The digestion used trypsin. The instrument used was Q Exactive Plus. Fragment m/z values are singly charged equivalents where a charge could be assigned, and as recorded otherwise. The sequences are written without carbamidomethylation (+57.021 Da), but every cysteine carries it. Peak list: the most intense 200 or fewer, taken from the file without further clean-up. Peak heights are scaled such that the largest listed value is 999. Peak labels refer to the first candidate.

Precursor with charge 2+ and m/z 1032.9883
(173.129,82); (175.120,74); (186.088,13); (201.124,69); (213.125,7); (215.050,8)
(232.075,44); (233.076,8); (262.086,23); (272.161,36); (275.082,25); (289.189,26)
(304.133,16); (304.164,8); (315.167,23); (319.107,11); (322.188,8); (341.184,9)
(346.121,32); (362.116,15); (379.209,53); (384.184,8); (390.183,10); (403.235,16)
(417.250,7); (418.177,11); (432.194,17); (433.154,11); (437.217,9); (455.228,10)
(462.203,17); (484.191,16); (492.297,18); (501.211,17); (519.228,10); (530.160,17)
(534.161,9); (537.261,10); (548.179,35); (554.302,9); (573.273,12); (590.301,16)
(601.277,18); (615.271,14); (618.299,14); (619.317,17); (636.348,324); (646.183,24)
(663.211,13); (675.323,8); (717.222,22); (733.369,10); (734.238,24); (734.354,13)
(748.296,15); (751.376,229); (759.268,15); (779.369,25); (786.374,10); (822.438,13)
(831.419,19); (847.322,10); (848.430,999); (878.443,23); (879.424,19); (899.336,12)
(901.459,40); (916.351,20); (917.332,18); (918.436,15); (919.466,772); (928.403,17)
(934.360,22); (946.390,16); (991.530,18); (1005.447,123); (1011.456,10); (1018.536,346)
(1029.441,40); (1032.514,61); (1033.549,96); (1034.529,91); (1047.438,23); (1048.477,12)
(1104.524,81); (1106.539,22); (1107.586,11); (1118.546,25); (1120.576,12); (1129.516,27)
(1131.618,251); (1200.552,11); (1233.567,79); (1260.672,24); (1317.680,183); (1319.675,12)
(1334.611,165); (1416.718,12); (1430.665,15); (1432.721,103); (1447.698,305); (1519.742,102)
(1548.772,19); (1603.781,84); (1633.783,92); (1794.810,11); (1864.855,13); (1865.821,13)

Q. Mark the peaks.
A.
| m/z | ion |
|---|---|
| 175.120 | y1 |
| 304.164 | y2 |
| 417.250 | y3 |
| 675.323 | y5 |
| 1005.447 | y8 |
| 1104.524 | y9 |
| 1233.567 | y10 |
| 1334.611 | y11 |
| 1447.698 | y12 |
| 1603.781 | y14 |
| 1864.855 | y16 |
| 201.124 | b2 |
| 315.167 | b3 |
| 462.203 | b4 |
| 519.228 | b5 |
| 618.299 | b6 |
| 786.374 | y6-H2O |
| 1430.665 | y12-NH3 |
| 455.228 | b5-CH4SO |
| 501.211 | b5-H2O |
| 173.129 | a2 |
| 590.301 | a6 |
| 304.133 | internal-M(+15.99)GV |
| 319.107 | internal-NM(+15.99)G |
| 418.177 | internal-NM(+15.99)GV |
| 432.194 | internal-LNM(+15.99)G |

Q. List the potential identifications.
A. SLNM(+15.99)GVLTEVSNEEELER (99%)

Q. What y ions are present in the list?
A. y1, y2, y3, y5, y8, y9, y10, y11, y12, y14 and y16.

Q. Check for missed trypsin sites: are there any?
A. No.